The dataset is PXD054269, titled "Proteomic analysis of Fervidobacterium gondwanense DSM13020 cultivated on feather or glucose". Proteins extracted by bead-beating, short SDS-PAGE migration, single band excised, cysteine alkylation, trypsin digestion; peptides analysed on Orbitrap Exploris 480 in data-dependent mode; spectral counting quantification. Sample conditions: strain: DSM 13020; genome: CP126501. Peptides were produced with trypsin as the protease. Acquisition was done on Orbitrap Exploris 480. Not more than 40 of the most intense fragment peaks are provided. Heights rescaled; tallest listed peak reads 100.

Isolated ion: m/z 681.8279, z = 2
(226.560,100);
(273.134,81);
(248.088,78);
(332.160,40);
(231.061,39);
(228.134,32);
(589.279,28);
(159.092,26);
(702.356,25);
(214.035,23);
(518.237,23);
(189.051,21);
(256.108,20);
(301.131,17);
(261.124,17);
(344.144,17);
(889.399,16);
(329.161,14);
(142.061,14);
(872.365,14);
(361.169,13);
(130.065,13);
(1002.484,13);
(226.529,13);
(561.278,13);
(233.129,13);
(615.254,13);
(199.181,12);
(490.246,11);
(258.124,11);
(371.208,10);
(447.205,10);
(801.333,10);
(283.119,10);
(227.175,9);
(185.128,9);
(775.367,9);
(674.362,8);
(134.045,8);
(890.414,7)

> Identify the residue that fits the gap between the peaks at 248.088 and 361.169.
The two peaks differ by 113.081; this matches leucine or isoleucine (L/I), residue mass 113.084.

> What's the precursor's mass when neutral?
The expression (m/z − 1.00728) × 2 evaluates to 1361.641 Da.

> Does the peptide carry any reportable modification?
No modifications to list.

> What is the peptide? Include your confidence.
- NWPYAWALLND [99%]

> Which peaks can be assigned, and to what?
{"134.045": "y(1)", "159.092": "immonium W", "185.128": "internal AL", "199.181": "internal LL-CO", "227.175": "internal LL", "228.134": "internal LN", "231.061": "y(2)-NH3", "233.129": "internal PY-CO", "248.088": "y(2)", "258.124": "internal AW", "261.124": "internal PY", "273.134": "a(2)", "283.119": "b(2)-H2O", "301.131": "b(2)", "329.161": "internal AWA", "332.160": "internal PYA", "344.144": "y(3)-NH3", "361.169": "y(3)", "371.208": "internal WAL", "447.205": "internal WPY", "518.237": "internal WPYA", "589.279": "internal PYAWA", "615.254": "b(5)-NH3", "801.333": "b(6)-NH3", "872.365": "b(7)-NH3", "889.399": "b(7)", "1002.484": "b(8)"}

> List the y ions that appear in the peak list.
y1, y2 and y3.

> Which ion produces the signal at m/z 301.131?
That's b(2) at m/z 301.131, in other words the first 2 residues (NW), charge 1+.